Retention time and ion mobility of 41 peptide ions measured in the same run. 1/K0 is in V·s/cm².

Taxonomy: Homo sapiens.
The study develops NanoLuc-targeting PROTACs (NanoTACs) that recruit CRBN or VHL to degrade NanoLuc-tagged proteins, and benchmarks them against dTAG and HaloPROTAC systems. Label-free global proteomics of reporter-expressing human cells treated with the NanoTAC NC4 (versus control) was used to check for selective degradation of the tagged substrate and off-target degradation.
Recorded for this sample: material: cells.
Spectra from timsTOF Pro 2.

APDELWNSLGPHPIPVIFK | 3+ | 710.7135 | 103.2 min | 0.907
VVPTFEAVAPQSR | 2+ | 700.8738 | 67.3 min | 0.947
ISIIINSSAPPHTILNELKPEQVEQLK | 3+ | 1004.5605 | 95.1 min | 1.078
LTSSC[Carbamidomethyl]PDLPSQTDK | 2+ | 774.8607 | 47.4 min | 0.995
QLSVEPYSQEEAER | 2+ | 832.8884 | 56.6 min | 1.029
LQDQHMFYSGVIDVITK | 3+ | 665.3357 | 95.0 min | 0.857
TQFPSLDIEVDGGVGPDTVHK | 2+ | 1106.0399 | 90.2 min | 1.223
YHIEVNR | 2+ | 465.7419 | 35.5 min | 0.785
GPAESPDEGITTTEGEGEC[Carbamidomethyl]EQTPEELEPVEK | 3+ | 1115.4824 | 77.1 min | 1.043
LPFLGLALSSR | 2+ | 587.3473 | 98.0 min | 0.905
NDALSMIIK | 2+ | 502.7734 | 77.4 min | 0.821
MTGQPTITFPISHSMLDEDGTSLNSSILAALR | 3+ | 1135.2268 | 109.6 min | 1.097
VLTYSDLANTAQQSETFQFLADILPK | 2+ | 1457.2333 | 116.7 min | 1.401
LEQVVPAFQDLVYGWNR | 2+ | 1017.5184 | 108.8 min | 1.157
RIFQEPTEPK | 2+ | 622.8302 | 43.0 min | 0.924
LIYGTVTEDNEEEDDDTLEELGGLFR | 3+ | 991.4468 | 110.1 min | 1.120
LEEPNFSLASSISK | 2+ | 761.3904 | 84.0 min | 1.019
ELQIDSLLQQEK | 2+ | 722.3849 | 87.1 min | 0.992
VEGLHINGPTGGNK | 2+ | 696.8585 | 43.5 min | 0.951
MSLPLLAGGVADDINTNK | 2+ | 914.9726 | 97.5 min | 1.086
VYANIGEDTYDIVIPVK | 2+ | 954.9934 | 96.1 min | 1.128
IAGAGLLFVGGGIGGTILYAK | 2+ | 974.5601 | 108.3 min | 1.304
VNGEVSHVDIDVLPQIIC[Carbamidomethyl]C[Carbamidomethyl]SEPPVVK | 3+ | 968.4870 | 100.9 min | 1.132
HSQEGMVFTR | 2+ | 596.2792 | 39.0 min | 0.896
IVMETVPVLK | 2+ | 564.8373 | 76.3 min | 0.871
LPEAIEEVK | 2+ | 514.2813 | 57.3 min | 0.830
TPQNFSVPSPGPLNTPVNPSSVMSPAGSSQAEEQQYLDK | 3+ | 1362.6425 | 97.9 min | 1.156
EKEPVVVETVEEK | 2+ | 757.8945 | 49.0 min | 0.985
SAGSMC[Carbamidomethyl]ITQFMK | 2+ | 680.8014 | 78.9 min | 0.954
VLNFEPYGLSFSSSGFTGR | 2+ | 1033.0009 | 102.5 min | 1.181
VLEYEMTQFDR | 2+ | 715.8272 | 76.5 min | 0.947
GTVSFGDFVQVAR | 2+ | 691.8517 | 88.8 min | 0.970
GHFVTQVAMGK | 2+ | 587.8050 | 43.8 min | 0.894
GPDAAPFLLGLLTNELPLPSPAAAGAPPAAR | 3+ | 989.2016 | 118.4 min | 1.050
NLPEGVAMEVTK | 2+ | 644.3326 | 66.7 min | 0.911
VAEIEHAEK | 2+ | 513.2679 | 33.0 min | 0.854
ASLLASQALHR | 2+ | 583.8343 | 47.8 min | 0.928
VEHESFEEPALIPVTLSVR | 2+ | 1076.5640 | 94.5 min | 1.193
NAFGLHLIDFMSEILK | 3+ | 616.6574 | 116.1 min | 0.860
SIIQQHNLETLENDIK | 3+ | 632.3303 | 79.8 min | 0.839
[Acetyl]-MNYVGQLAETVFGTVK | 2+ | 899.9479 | 118.9 min | 1.157